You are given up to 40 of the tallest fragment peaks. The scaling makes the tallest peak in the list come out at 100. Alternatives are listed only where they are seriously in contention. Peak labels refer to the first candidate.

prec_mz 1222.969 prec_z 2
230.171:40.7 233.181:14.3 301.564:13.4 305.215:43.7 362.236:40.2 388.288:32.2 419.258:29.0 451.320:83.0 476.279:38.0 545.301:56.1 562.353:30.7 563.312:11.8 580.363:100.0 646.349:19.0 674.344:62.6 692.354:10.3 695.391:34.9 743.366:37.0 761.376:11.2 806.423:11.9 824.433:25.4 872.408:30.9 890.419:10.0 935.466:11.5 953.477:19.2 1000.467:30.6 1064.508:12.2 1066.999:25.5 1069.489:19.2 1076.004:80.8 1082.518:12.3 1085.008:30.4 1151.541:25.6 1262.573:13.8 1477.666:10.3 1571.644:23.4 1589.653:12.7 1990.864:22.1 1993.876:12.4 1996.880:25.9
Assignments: nothing assigned
Candidate: unassigned

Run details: Sample: Mus musculus. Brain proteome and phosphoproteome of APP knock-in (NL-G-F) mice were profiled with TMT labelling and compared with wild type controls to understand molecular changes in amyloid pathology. Cleaved with trypsin. The instrument in this experiment was Q Exactive HF; ions were fragmented by HCD.